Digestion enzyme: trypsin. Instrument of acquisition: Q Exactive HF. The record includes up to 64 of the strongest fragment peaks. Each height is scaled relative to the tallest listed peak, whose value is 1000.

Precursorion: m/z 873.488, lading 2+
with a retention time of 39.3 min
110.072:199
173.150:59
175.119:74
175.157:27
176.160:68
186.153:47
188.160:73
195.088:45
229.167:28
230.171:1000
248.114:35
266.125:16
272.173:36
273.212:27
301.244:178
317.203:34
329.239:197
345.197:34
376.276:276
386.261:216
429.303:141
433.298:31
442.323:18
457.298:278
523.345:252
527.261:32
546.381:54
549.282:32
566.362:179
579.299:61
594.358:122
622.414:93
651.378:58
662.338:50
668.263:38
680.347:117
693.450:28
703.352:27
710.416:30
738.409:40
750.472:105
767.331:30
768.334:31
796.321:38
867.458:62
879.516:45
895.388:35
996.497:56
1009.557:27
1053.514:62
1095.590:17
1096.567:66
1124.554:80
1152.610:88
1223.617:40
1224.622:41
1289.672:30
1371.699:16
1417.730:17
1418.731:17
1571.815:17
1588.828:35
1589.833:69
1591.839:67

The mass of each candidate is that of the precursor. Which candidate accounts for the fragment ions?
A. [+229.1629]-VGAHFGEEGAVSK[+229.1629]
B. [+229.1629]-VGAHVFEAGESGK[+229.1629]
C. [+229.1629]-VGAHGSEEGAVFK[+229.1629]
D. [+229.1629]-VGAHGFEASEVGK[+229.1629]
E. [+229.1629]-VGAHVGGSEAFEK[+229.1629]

Answer: C ([+229.1629]-VGAHGSEEGAVFK[+229.1629]).

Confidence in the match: almost certain, 99%
Ions assigned: 110.072: Imm-H | 195.088: int(HG) | 230.171: whole tag | 266.125: int(GAH) | 301.244: a1 | 329.239: b1 | 376.276: y1 | 386.261: b2 | 429.303: a3 | 457.298: b3 | 523.345: y2 | 527.261: b9++ | 566.362: a4 | 594.358: b4 | 622.414: y3 | 651.378: b5 | 693.450: y4 | 710.416: a6 | 738.409: b6 | 750.472: y5 | 867.458: b7 | 879.516: y6 | 996.497: b8 | 1053.514: b9 | 1095.590: y8 | 1096.567: a10 | 1124.554: b10 | 1152.610: y9 | 1223.617: b11 | 1224.622: b11 iso1 | 1289.672: y10 | 1417.730: y12 | 1418.731: y12 iso1